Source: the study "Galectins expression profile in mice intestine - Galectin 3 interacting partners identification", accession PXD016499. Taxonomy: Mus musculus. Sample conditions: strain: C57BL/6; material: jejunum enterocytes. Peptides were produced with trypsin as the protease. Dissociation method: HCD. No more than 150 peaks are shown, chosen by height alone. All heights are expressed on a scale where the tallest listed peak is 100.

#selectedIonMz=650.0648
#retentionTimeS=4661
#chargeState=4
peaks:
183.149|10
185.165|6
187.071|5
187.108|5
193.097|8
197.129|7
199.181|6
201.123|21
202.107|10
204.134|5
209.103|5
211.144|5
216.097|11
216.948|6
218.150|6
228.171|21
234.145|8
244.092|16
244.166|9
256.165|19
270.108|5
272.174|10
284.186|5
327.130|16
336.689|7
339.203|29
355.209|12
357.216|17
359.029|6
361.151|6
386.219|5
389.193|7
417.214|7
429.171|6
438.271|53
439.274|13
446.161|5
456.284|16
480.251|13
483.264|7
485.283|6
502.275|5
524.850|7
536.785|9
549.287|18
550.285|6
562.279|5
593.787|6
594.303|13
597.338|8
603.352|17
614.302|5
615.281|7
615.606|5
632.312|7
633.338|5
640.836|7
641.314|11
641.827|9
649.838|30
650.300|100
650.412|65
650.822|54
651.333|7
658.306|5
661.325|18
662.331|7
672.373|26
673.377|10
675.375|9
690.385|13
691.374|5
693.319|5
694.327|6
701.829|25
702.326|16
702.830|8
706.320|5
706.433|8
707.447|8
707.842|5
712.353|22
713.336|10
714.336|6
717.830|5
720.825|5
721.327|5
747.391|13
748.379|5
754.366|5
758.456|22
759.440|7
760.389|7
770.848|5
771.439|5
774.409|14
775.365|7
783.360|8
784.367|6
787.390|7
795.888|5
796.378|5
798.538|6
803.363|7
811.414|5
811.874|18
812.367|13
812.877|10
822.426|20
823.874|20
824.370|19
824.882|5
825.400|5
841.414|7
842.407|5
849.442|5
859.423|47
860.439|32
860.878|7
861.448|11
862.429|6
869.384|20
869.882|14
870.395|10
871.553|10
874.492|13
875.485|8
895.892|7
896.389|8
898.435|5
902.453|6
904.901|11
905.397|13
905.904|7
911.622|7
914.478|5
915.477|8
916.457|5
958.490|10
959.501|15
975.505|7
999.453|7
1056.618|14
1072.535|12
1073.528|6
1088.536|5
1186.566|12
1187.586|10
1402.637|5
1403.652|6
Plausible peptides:
  [Carbamidomethyl]-VVTVFSVADGYSENNVFYGHHAK: likely
Fragment annotation: 438.271 b4-H2O; 859.423 y7; 339.203 b3-H2O; 672.373 b6-H2O; 701.829 y12++; 712.353 y6; 201.123 y2-NH3; 228.171 a2; 869.384 y15++; 256.165 b2; 811.874 y14++; 549.287 y5; 603.352 b5; 357.216 b3; 244.092 int EN; 702.326 y12++ 13C; 456.284 b4; 869.882 y15++ 13C; 905.397 y16++ 13C; 690.385 b6; 439.274 b4-H2O 13C; 1072.535 y9; 355.209 y3; 1186.566 y10; 216.097 int EN-CO; 904.901 y16++; 958.490 y8; 673.377 b6-H2O 13C; 783.360 y13++; 702.830 y12++ 13C2; 896.389 y16-H2O++ 13C; 803.363 y14-NH3++; 860.878 y15-NH3++; 895.892 y16-H2O++; 905.904 y16++ 13C2; 975.505 b9; 550.285 y5 13C; 218.150 y2; 593.787 y10++; 1403.652 y12 13C; 1402.637 y12; 187.071 int AD; 693.319 y12-NH3++; 209.103 int HA; 771.439 b7-H2O; 658.306 y11++; 842.407 y7-NH3; 187.108 int SV